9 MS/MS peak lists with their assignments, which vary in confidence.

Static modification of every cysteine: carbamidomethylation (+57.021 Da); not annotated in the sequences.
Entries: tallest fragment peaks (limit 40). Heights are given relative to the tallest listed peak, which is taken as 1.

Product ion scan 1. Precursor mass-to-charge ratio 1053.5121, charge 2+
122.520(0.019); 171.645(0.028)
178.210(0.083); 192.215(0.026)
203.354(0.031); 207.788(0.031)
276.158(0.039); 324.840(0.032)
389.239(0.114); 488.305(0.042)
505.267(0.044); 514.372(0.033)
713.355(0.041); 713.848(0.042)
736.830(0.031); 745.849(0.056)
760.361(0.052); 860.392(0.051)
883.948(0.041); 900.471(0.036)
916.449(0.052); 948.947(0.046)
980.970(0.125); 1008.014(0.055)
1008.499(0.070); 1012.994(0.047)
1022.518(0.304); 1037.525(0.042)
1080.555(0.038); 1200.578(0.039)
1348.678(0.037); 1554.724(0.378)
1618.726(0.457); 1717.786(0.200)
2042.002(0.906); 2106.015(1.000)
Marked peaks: 276.158 y2+ +EK, 389.239 y3+ +L, 488.305 y4+ +V, 760.361 b6+, 1618.726 b14+, 1717.786 b15+ +V, 916.449 y8-H2O+, 736.830 b13-NH3++, 1554.724 b14-CH4SO+, 2106.015 p+
Plausible peptides:
#1 M[Oxidation]REEVVFGHATSEEVLEK | toss-up
Measured neutral mass: 2105.010 Da

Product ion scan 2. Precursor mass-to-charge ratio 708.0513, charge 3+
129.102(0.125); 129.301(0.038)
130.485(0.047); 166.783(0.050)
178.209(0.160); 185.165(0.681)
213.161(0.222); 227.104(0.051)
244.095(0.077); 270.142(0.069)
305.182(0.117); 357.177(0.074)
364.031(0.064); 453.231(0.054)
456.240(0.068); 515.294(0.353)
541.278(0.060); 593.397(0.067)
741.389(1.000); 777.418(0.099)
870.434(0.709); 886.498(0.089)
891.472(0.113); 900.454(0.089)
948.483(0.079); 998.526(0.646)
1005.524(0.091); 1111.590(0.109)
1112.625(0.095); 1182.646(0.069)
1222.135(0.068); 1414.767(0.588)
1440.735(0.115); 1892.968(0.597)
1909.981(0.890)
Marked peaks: 515.294 y5+, 741.389 y7+ +PE, 870.434 y8+ +E, 998.526 y9+ +K, 1111.590 y10+ +L, 1182.646 y11+ +A, 1440.735 y13+ +EE, 777.418 y14++ +I, 891.472 y16++ +DL, 1909.981 y17+ +Q, 213.161 b2+ +IV, 456.240 b4+ +QD, 1892.968 y17-NH3+, 185.165 a2+, 227.104 internal EP, 244.095 internal QD, 357.177 internal QDL
Plausible peptides:
#1 IVQDLIEEALKEPEPAATR | near certain
Measured neutral mass: 2121.132 Da

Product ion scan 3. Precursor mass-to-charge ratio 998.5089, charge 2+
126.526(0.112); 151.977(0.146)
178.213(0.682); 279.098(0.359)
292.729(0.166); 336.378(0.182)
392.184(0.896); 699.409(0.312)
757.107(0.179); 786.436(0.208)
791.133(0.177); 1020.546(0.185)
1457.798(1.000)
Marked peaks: 699.409 y6+, 786.436 y7+ +S, 1020.546 y9+ +YA, 1457.798 y14+, 279.098 b2+ +DY, 392.184 b3+ +L
Plausible peptides:
#1 DYLM[Oxidation]PGLAVYASPENLVK | very likely
Measured neutral mass: 1995.003 Da

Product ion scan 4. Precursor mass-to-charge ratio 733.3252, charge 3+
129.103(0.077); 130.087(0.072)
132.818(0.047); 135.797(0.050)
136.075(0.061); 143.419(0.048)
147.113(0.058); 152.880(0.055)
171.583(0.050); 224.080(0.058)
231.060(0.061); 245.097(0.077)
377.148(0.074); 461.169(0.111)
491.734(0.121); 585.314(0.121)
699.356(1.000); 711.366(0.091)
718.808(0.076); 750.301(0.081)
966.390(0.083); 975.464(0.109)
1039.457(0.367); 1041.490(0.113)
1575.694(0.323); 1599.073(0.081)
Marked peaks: 147.113 y1+ +K, 1039.457 y9+, 585.314 b6+, 699.356 b7+ +N, 129.103 y1-H2O+, 130.087 y1-NH3+, 975.464 y9-CH4SO+, 245.097 internal PM[Oxidation], 461.169 internal PM[Oxidation]TD
Plausible peptides:
#1 RAAASQNPM[Oxidation]TDPGMM[Oxidation]TDMLK | long shot
#2 RAAASQNPM[Oxidation]TDPGM[Oxidation]MTDMLK | long shot
#3 RAAASQNPM[Oxidation]TDPGMMTDM[Oxidation]LK | long shot
Localization is not certain.
Measured neutral mass: 2196.954 Da

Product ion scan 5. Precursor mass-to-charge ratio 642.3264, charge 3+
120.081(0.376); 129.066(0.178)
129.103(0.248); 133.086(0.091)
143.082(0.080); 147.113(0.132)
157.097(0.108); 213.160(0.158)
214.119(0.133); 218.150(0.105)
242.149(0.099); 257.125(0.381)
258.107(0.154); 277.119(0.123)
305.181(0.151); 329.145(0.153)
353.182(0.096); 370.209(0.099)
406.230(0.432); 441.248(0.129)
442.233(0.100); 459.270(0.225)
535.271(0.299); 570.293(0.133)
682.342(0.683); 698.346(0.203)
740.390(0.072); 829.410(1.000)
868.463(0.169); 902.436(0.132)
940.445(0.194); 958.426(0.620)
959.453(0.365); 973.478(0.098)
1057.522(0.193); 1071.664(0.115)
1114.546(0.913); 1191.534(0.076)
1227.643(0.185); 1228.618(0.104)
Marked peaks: 147.113 y1+ +K, 218.150 y2+ +A, 305.181 y3+ +S, 406.230 y4+ +T, 535.271 y5+ +E, 682.342 y6+ +F, 829.410 y7+ +F, 1057.522 y9+ +VE, 1114.546 y10+ +G, 1227.643 y11+ +L, 129.066 b2+ +GA, 257.125 b3+ +Q, 370.209 b4+ +L, 441.248 b5+ +A, 570.293 b6+ +E, 698.346 b7+ +Q, 868.463 b9+ +LG, 129.103 y1-H2O+, 940.445 y8-H2O+, 353.182 b4-NH3+, 157.097 internal GV, 242.149 internal QL, 258.107 internal EQ, 277.119 internal EF, 329.145 internal AEQ, 442.233 internal QLAE, 120.081 imm(F)
Plausible peptides:
#1 GAQLAEQLGVEFFETSAK | near certain
Measured neutral mass: 1923.957 Da

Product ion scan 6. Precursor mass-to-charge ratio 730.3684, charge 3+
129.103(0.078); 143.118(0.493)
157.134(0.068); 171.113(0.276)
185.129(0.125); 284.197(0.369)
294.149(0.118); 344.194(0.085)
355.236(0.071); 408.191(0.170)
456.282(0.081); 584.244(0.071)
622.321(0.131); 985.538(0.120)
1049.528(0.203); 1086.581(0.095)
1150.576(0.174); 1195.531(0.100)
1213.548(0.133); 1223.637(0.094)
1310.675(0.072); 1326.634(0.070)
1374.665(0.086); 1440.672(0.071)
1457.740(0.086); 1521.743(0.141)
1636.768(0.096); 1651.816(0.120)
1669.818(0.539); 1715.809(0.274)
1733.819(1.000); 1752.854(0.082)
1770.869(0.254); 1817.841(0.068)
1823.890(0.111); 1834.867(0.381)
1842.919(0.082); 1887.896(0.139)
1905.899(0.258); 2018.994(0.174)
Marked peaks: 294.149 y2+ +M[Oxidation]K, 408.191 y3+ +N, 622.321 y5+ +TL, 1049.528 y9+, 1150.576 y10+ +T, 1374.665 y12+ +SH, 1521.743 y13+ +F, 1636.768 y14+ +D, 1733.819 y15+ +P, 1834.867 y16+ +T, 1905.899 y17+ +A, 2018.994 y18+ +L, 171.113 b2+ +GI, 284.197 b3+ +L, 355.236 b4+ +A, 456.282 b5+ +T, 1326.634 b13+, 129.103 y1-H2O+, 344.194 y3-CH4SO+, 985.538 y9-CH4SO+, 1086.581 y10-CH4SO+, 1223.637 y11-CH4SO+, 1310.675 y12-CH4SO+, 1457.740 y13-CH4SO+, 1669.818 y15-CH4SO+, 1715.809 y15-H2O+, 1770.869 y16-CH4SO+, 1817.841 y16-NH3+, 1887.896 y17-H2O+, 1651.816 b16-NH3+, 143.118 a2+, 157.134 internal LA-CO, 185.129 internal LA, 584.244 internal PDFSH
Plausible peptides:
#1 GILATPDFSHTGELQTLNM[Oxidation]K | near certain
Measured neutral mass: 2188.083 Da

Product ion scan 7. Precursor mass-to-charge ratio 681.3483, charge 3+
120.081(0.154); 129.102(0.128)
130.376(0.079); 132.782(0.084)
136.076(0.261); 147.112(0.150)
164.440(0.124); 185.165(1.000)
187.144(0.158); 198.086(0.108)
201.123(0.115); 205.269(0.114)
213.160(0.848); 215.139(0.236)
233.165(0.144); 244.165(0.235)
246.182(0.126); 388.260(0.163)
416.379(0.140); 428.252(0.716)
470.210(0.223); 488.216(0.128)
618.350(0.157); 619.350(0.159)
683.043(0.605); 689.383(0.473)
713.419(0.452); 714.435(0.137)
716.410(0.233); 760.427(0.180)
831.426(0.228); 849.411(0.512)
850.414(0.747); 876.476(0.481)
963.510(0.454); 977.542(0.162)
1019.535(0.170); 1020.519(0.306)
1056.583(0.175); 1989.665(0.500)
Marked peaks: 147.112 y1+ +K, 246.182 y2+ +V, 388.260 y4+ +AA, 618.350 y6+ +TE, 689.383 y7+ +A, 849.411 y8+ +C, 1019.535 y10+ +GL, 213.160 b2+ +IV, 129.102 y1-H2O+, 185.165 a2+, 120.081 imm(F)
Plausible peptides:
#1 IVIFGSTGM[Oxidation]TGLCATEAAVK | very likely
Measured neutral mass: 2041.023 Da

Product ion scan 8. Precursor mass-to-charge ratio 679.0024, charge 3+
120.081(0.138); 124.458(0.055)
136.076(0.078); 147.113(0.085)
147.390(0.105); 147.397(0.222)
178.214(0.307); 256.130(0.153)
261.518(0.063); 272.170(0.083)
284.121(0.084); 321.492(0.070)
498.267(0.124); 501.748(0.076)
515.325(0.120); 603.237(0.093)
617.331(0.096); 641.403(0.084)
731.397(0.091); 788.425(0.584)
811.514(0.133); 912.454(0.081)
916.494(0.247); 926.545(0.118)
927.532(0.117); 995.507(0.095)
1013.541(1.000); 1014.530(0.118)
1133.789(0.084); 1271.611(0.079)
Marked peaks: 515.325 y5+, 731.397 y7+ +TD, 788.425 y8+ +G, 916.494 y10+ +GA, 1013.541 y11+ +P, 498.267 y11-H2O++, 284.121 internal EPG, 120.081 imm(F)
Plausible peptides:
#1 GSLGCFALSEPGAGTDVAGIR | very likely
Measured neutral mass: 2033.985 Da

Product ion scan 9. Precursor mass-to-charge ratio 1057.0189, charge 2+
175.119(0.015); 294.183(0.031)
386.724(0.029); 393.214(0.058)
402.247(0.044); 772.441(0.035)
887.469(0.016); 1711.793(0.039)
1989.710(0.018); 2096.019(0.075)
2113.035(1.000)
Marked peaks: 175.119 y1+ +R, 402.247 y3+ +NL, 772.441 y6+ +VRD, 887.469 y7+ +D, 393.214 b4+, 1711.793 b15+, 294.183 a3+, 2113.035 p+
Plausible peptides:
#1 [Gln->pyro-Glu]-QPIALNNTFEDDVRDNLR | very likely
Measured neutral mass: 2112.023 Da

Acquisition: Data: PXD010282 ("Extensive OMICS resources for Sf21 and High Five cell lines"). Species in the dataset: Spodoptera frugiperda and Trichoplusia ni. Digestion was done with trypsin. The peak lists were processed by MaxQuant, which moves fragments of known charge to their 1+ m/z.